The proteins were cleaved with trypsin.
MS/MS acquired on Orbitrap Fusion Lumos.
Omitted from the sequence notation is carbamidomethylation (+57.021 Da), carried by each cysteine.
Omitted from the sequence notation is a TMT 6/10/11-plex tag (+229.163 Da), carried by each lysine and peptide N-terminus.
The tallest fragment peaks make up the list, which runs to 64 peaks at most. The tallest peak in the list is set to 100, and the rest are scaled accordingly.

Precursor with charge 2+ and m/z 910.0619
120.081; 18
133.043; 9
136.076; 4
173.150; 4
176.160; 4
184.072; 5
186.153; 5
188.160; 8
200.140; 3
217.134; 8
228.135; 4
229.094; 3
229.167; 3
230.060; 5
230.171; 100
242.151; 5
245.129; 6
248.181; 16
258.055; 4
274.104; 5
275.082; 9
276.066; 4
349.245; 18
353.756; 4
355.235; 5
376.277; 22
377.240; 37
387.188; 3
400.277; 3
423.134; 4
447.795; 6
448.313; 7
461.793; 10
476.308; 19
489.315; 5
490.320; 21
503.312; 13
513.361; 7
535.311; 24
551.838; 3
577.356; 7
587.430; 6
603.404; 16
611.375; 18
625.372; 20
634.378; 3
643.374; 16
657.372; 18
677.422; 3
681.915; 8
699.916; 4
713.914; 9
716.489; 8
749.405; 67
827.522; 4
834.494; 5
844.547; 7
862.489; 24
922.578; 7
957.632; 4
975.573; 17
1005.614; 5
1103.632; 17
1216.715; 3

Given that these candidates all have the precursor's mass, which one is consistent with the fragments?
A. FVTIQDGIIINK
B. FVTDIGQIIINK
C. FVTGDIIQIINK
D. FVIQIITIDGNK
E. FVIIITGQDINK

Answer: C

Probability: 0.99
Peak identities: {"120.081": "imm F", "200.140": "IN-CO internal", "228.135": "IN internal", "230.171": "tag ion", "242.151": "IQ internal", "274.104": "TGD internal", "349.245": "a1", "355.235": "IIQ internal", "376.277": "y1", "377.240": "b1", "387.188": "TGDI internal", "448.313": "a2", "476.308": "b2", "490.320": "y2", "577.356": "b3", "603.404": "y3", "634.378": "b4", "716.489": "y4", "749.405": "b5", "827.522": "y5-NH3", "834.494": "a6", "844.547": "y5", "862.489": "b6", "957.632": "y6", "975.573": "b7", "1103.632": "b8", "1216.715": "b9"}